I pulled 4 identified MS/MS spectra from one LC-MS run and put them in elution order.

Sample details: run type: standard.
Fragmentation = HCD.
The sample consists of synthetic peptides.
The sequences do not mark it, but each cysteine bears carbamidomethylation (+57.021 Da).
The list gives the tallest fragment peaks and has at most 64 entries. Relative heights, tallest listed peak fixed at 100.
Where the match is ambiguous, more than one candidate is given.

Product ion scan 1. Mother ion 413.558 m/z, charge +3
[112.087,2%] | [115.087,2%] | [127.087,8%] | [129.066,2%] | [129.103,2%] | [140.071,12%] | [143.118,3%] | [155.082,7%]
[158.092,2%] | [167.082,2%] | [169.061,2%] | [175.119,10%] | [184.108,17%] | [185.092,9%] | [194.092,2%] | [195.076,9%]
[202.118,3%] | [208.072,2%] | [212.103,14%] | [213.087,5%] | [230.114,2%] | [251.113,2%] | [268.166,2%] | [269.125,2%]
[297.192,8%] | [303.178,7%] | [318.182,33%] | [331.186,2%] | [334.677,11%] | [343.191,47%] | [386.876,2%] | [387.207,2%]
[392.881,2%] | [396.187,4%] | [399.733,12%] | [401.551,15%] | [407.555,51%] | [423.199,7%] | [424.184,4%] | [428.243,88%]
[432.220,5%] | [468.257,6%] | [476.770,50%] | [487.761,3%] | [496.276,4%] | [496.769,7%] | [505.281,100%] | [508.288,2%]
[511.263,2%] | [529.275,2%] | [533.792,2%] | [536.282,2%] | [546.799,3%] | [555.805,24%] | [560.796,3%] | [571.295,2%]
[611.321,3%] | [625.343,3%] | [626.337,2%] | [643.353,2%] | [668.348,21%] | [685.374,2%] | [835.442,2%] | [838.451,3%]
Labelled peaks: 175.119 (y1 +R); 303.178 (y3 +GA); 432.220 (y4 +E); 685.374 (y6 +PR); 343.191 (y6^2); 399.733 (y7^2 +L); 428.243 (y8^2 +G); 476.770 (y9^2 +P); 318.182 (y9^3); 505.281 (y10^2 +G); 555.805 (y11^2 +T); 230.114 (b2 +QT); 158.092 (y1-NH3); 571.295 (y5-NH3); 668.348 (y6-NH3); 334.677 (y6-NH3^2); 838.451 (y8-NH3); 468.257 (y9-NH3^2); 496.276 (y10-H2O^2); 496.769 (y10-NH3^2); 546.799 (y11-H2O^2); 212.103 (b2-H2O); 213.087 (b2-NH3); 269.125 (b3-H2O); 423.199 (b5-H2O); 424.184 (b5-NH3); 536.282 (b6-H2O); 202.118 (a2); 407.555 (parent-H2O^3); 127.087 (GP-CO internal); 129.066 (GA internal); 155.082 (GP internal); 268.166 (PGL internal); 511.263 (PREGA internal); 112.087 (imm. R-NH3)
Hits:
#1 QTGPGLPREGAR: 0.99

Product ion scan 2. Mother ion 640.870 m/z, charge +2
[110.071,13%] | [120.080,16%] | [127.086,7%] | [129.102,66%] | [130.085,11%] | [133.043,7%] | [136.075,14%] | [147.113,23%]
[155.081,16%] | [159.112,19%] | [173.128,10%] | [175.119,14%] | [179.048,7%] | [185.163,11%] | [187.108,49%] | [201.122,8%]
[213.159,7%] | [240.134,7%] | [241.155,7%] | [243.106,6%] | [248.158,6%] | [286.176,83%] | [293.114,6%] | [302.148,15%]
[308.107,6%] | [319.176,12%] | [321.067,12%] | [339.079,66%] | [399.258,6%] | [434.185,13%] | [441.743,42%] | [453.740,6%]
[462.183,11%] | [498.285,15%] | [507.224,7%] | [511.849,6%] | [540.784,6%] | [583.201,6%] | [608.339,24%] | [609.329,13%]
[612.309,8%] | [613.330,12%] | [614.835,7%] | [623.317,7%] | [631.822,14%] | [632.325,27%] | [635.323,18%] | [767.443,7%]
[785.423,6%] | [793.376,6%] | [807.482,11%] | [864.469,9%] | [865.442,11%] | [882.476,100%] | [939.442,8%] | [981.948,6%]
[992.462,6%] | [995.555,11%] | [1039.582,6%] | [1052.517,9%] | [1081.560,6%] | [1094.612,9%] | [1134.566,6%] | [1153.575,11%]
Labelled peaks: 147.113 (y1 +K); 248.158 (y2 +T); 785.423 (y7); 882.476 (y8 +P); 441.743 (y8^2); 995.555 (y9 +L); 498.285 (y9^2); 1094.612 (y10 +V); 187.108 (b2 +SV); 286.176 (b3 +V); 399.258 (b4 +L); 129.102 (y1-H2O); 130.085 (y1-NH3); 864.469 (y8-H2O); 865.442 (y8-NH3); 159.112 (a2); 185.163 (VL-CO internal); 213.159 (VL internal); 635.323 (PASNHK internal); 110.071 (imm. H)
Hits:
#1 SVVLPASNHKTK: 0.99

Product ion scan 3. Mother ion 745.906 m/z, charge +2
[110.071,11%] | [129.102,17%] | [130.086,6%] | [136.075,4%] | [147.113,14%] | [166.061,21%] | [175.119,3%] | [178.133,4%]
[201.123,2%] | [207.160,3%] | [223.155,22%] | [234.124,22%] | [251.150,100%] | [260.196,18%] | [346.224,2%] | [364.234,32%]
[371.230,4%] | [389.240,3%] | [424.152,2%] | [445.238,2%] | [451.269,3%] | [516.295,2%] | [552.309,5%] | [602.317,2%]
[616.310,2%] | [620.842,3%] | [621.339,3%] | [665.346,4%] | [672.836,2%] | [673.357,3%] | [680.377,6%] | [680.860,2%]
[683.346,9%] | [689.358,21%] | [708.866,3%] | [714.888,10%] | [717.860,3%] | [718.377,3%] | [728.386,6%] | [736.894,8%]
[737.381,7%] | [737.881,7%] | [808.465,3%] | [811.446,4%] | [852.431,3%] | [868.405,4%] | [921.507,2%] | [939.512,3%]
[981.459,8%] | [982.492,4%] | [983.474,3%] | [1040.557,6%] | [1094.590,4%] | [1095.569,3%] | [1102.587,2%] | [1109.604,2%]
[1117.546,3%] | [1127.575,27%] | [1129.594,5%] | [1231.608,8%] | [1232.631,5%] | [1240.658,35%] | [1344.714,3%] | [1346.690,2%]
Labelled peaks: 147.113 (y1 +K); 260.196 (y2 +L); 389.240 (y3 +E); 683.346 (y5 +MY); 811.446 (y6 +K); 1040.557 (y8 +TQ); 1127.575 (y9 +S); 1240.658 (y10 +L); 620.842 (y10^2); 689.358 (y11^2 +H); 251.150 (b2 +LH); 364.234 (b3 +L); 451.269 (b4 +S); 552.309 (b5 +T); 680.377 (b6 +Q); 808.465 (b7 +K); 939.512 (b8 +M); 1102.587 (b9 +Y); 1231.608 (b10 +E); 616.310 (b10^2); 1344.714 (b11 +L); 129.102 (y1-H2O); 130.086 (y1-NH3); 371.230 (y3-H2O); 665.346 (y5-H2O); 680.860 (y11-NH3^2); 346.224 (b3-H2O); 921.507 (b8-H2O); 223.155 (a2); 736.894 (parent-H2O^2); 737.381 (parent-NH3^2); 201.123 (LS internal); 424.152 (MYE internal); 445.238 (STQK internal); 110.071 (imm. H); 136.075 (imm. Y); 621.339 (y10^2+i); 737.881 (parent-NH3^2+i)
Hits:
#1 LHLSTQKMYELK: 0.99

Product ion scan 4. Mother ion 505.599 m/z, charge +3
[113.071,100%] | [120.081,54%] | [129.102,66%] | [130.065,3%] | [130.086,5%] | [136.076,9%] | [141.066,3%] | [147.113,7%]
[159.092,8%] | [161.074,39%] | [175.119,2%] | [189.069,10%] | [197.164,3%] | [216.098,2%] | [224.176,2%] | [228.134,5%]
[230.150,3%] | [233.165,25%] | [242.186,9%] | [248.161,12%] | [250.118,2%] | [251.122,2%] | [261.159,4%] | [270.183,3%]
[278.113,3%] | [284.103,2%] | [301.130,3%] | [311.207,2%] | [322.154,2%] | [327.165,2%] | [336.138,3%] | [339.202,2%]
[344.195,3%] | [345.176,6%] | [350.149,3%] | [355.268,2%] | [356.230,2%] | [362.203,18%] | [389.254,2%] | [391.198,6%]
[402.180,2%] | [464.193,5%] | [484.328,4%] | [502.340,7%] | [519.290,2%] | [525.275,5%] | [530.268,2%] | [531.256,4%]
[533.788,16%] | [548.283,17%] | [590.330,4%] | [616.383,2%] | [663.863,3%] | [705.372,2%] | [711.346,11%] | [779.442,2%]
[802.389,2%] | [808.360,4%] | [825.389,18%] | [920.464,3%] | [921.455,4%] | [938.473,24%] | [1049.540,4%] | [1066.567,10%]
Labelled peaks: 147.113 (y1 +K); 248.161 (y2 +T); 362.203 (y3 +N); 548.283 (y4 +W); 711.346 (y5 +Y); 825.389 (y6 +N); 938.473 (y7 +L); 1066.567 (y8 +K); 533.788 (y8^2); 590.330 (y9^2 +L); 663.863 (y10^2 +F); 189.069 (b2 +GM); 336.138 (b3 +F); 129.102 (y1-H2O); 130.086 (y1-NH3); 230.150 (y2-H2O); 344.195 (y3-H2O); 345.176 (y3-NH3); 530.268 (y4-H2O); 531.256 (y4-NH3); 808.360 (y6-NH3); 920.464 (y7-H2O); 921.455 (y7-NH3); 1049.540 (y8-NH3); 525.275 (y8-NH3^2); 161.074 (a2); 216.098 (NT internal); 228.134 (LN internal); 233.165 (FL-CO internal); 242.186 (LK internal); 250.118 (NY-CO internal); 261.159 (FL internal); 278.113 (NY internal); 301.130 (WN internal); 322.154 (YW-CO internal); 350.149 (YW internal); 355.268 (LKL internal); 356.230 (KLN internal); 389.254 (FLK internal); 391.198 (LNY internal); 402.180 (WNT internal); 464.193 (NYW internal); 502.340 (FLKL internal); 519.290 (KLNY internal); 120.081 (imm. F); 136.076 (imm. Y); 159.092 (imm. W)
Hits:
#1 GMFLKLNYWNTK: 0.99